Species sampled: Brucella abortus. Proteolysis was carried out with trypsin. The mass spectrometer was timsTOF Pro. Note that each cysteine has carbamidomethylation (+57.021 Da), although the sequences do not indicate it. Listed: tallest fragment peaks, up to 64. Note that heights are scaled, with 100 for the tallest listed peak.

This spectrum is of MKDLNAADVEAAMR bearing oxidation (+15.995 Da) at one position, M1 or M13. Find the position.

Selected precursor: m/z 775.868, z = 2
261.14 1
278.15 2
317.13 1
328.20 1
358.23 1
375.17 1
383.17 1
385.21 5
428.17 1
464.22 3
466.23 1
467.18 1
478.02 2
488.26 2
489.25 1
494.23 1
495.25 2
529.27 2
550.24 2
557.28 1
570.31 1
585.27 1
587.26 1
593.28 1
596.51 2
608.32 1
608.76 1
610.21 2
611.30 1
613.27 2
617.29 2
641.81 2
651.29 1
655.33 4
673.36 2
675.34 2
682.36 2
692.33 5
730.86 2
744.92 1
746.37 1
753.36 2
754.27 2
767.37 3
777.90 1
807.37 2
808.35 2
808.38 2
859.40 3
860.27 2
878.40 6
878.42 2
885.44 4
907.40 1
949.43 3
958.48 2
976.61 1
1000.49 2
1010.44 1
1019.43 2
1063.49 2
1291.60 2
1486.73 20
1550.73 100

The modification is placed on M13, which gives MKDLNAADVEAAM[Oxidation]R. A modification at M13 accounts for y6 at 692.33, y8 at 878.40 and y9 at 949.43, whereas one at M1 does not.

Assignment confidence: 99%
Matched peaks: 375.17 b3, 464.22 y4, 488.26 b4, 585.27 b5-NH3, 593.28 y5, 655.33 b6-H2O, 692.33 y6, 767.37 precursor-NH3^2+, 807.37 y7, 859.40 b8, 878.40 y8, 885.44 y9-CH4SO, 949.43 y9, 958.48 b9, 1063.49 y10, 1291.60 y12, 1550.73 precursor